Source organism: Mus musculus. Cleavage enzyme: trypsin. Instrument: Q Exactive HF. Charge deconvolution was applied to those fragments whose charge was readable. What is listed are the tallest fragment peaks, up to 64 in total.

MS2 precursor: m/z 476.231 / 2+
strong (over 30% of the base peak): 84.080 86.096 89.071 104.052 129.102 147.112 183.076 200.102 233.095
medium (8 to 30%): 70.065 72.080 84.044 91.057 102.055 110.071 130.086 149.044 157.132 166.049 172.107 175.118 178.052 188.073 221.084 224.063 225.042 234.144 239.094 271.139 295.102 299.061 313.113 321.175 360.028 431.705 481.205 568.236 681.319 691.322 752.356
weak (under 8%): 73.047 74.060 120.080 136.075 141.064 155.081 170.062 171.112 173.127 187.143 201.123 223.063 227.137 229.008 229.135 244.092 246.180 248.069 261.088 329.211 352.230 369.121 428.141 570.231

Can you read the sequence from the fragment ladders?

A precursor at m/z 476.231 with charge 2+ means a neutral mass of 950.447 Da.

y series from the C-terminal end, starting value H2O + H+ (19.018):
y1 147.112: +128.094 = K
y2 234.144: +87.032 = S
y3 321.175: +87.031 = S
y4 481.205: +160.030 = C(+57.02)
y5 568.236: +87.031 = S
y6 681.319: +113.083 = L/I
y7 752.356: +71.037 = A
From the final y ion to the full peptide (MH+): 199.10 = a gap, perhaps A + Q

b ladder from the N-terminus, baseline proton = 1.007:
b2 200.102: +199.095 = a gap, perhaps A + Q
b3 271.139: +71.037 = A

Putting the steps together: (199.095 Da)ALSC(cam)SSK. This is not a full sequence. L = Leu or Ile.

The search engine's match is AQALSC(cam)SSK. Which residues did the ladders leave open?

199.095: AQ, 199.096 by calculation
Peptide mass: 950.449 Da (calculated).

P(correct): 0.99
What each peak is: 84.044 (imm(Q-NH3)), 84.080 (imm(K-NH3)), 86.096 (imm(L/I)), 129.102 (y1-H2O), 130.086 (y1-NH3), 147.112 (y1), 172.107 (a2), 183.076 (b2-NH3), 200.102 (b2), 234.144 (y2), 271.139 (b3), 321.175 (y3), 431.705 (y8-H2O^2), 481.205 (y4), 568.236 (y5), 681.319 (y6), 752.356 (y7)